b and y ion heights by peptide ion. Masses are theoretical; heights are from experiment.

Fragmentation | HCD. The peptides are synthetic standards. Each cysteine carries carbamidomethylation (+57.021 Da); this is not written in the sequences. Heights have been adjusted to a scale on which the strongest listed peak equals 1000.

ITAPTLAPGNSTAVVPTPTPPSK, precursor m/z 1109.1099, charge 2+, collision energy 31
[286.176, 41] = b3,[331.198, 60] = y3,[383.229, 273] = b4,[428.250, 602] = y4,[484.277, 85] = b5
[597.361, 78] = b6,[626.351, 191] = y6,[668.398, 57] = b7,[775.415, 137] = y16²⁺,[810.933, 80] = y17²⁺
[824.451, 847] = y8,[923.520, 261] = y9,[966.525, 67] = y20²⁺,[1022.588, 57] = y10,[1093.625, 102] = y11
[1281.705, 57] = y13,[1452.769, 61] = y15,[1549.822, 1000] = y16,[1620.859, 230] = y17

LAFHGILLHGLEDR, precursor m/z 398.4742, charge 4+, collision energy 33
[175.119, 338] = y1,[185.128, 43] = b2,[235.132, 11] = b4²⁺,[290.146, 151] = y2,[334.868, 9] = b9³⁺
[363.680, 493] = y6²⁺,[419.188, 115] = y3,[420.222, 77] = y7²⁺,[420.567, 435] = y11³⁺,[469.589, 54] = y12³⁺
[472.926, 5] = b13³⁺,[476.764, 63] = y8²⁺,[493.269, 50] = y13³⁺,[526.277, 97] = b5,[532.273, 130] = y4
[561.817, 221] = y10²⁺,[589.294, 1000] = y5,[630.346, 120] = y11²⁺,[639.361, 138] = b6,[726.353, 375] = y6
[752.445, 72] = b7,[839.437, 130] = y7,[952.521, 78] = y8,[1065.605, 18] = y9,[1122.627, 32] = y10

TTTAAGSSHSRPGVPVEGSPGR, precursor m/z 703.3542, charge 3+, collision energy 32
[203.103, 167] = b2,[304.150, 39] = b3,[375.187, 43] = b4,[399.709, 111] = y8²⁺,[473.247, 90] = y5
[529.255, 24] = b11²⁺,[590.278, 23] = b7,[604.331, 46] = y12²⁺,[647.847, 126] = y13²⁺,[655.826, 42] = b14²⁺
[701.358, 26] = y7,[716.376, 122] = y14²⁺,[759.892, 180] = y15²⁺,[798.410, 146] = y8,[803.408, 203] = y16²⁺
[831.919, 1000] = y17²⁺,[867.438, 741] = y18²⁺,[902.956, 527] = y19²⁺,[953.480, 702] = y20²⁺,[1051.553, 50] = y11
[1057.502, 25] = b11,[1310.645, 26] = b14

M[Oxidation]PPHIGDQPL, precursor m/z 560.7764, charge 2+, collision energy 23
[132.102, 14] = y1,[229.155, 866] = y2,[245.095, 14] = b2,[357.213, 14] = y3,[382.673, 12] = b7²⁺
[438.732, 6] = y8²⁺,[446.703, 175] = b8²⁺,[472.240, 6] = y4,[479.207, 16] = b4,[487.259, 9] = y9²⁺
[495.229, 121] = b9²⁺,[592.291, 30] = b5,[642.346, 11] = y6,[649.313, 13] = b6,[764.340, 72] = b7
[876.457, 56] = y8,[892.398, 1000] = b8,[973.510, 25] = y9

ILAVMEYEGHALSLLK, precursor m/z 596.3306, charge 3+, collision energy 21
[147.113, 8] = y1,[227.175, 226] = b2,[260.197, 3] = y2,[298.213, 65] = b3,[397.281, 24] = b4
[419.761, 7] = y8²⁺,[460.313, 6] = y4,[484.282, 3] = y9²⁺,[528.321, 4] = b5,[565.814, 17] = y10²⁺
[630.335, 38] = y11²⁺,[644.434, 3] = y6,[657.364, 10] = b6,[695.855, 202] = y12²⁺,[745.390, 148] = y13²⁺
[780.908, 1000] = y14²⁺,[837.450, 147] = y15²⁺,[967.557, 7] = y9,[1130.620, 6] = y10,[1259.663, 3] = y11

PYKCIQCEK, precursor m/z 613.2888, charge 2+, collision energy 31
[147.113, 174] = y1,[261.123, 387] = b2,[276.155, 36] = y2,[389.218, 127] = b3,[436.186, 227] = y3
[483.231, 502] = y7²⁺,[549.249, 59] = b4,[564.245, 203] = y4,[564.762, 581] = y8²⁺,[662.333, 55] = b5
[677.329, 184] = y5,[790.392, 105] = b6,[837.359, 1000] = y6,[950.422, 47] = b7,[965.454, 918] = y7
[1079.465, 32] = b8,[1128.518, 355] = y8